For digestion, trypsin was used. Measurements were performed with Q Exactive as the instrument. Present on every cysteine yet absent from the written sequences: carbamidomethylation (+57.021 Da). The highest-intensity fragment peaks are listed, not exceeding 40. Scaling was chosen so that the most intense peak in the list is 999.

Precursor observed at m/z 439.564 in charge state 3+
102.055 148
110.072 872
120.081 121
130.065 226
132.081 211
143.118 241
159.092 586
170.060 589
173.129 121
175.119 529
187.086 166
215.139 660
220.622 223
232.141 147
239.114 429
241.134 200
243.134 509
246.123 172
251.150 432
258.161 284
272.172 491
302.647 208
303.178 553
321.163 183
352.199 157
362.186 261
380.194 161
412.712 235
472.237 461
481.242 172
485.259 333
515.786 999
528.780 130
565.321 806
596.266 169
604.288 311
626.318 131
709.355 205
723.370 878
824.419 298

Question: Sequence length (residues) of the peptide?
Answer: It contains 11 residues.

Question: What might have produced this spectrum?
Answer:
* LELHTPWHAGR | 0.90

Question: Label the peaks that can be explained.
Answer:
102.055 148 immonium E
110.072 872 immonium H
120.081 121 ?
130.065 226 ?
132.081 211 ?
143.118 241 ?
159.092 586 immonium W
170.060 589 ?
173.129 121 ?
175.119 529 y1
187.086 166 ?
215.139 660 a2
220.622 223 y4²⁺
232.141 147 y2
239.114 429 HT internal
241.134 200 ?
243.134 509 b2
246.123 172 ?
251.150 432 LH internal
258.161 284 ?
272.172 491 ?
302.647 208 ?
303.178 553 y3
321.163 183 y8³⁺
352.199 157 LHT internal
362.186 261 y6²⁺
380.194 161 ELH internal
412.712 235 y7²⁺
472.237 461 y8-H2O²⁺
481.242 172 y8²⁺
485.259 333 ?
515.786 999 ?
528.780 130 y9-H2O²⁺
565.321 806 ?
596.266 169 ?
604.288 311 ?
626.318 131 y5
709.355 205 ?
723.370 878 y6
824.419 298 y7